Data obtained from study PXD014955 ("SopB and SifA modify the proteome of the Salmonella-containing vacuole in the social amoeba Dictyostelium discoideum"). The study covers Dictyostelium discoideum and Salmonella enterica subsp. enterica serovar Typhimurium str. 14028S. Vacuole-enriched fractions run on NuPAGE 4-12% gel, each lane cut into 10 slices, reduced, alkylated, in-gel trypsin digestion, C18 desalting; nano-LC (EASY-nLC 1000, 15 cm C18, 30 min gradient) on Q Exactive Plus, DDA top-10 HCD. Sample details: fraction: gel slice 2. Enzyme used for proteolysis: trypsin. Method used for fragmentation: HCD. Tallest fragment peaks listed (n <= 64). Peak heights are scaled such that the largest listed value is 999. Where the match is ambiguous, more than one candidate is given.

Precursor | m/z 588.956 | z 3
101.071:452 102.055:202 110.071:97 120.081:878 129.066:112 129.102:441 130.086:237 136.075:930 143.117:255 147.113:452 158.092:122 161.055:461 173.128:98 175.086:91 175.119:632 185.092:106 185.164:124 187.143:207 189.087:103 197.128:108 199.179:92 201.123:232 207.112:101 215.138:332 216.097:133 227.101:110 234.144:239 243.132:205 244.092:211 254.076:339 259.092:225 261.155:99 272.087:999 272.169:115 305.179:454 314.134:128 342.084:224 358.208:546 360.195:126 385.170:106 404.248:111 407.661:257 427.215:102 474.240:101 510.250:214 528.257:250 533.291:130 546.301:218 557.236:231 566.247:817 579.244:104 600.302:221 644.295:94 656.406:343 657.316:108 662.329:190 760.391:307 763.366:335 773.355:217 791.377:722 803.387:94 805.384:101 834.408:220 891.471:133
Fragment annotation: 147.113 (y1 +K) | 261.155 (y2 +N) | 358.208 (y3 +P) | 600.302 (y5 +NQ) | 763.366 (y6 +Y) | 834.408 (y7 +A) | 185.092 (b2 +SP) | 314.134 (b3 +E) | 427.215 (b4 +L) | 528.257 (b5 +T) | 803.387 (b7 +FQ) | 129.102 (y1-H2O) | 130.086 (y1-NH3) | 510.250 (b5-H2O) | 657.316 (b6-H2O) | 101.071 (imm Q) | 102.055 (imm E) | 120.081 (imm F) | 136.075 (imm Y)
Interpretation: SPELTFQQAYNQPNK
Estimated probability: 99%
Competing matches: none
Calculated monoisotopic mass: 1763.8479 Da
Share of listed intensity explained: 36%
Bonds covered: 11 of 14
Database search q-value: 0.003
Protein's organism: Dictyostelium discoideum
Neutral mass: 1763.846 Da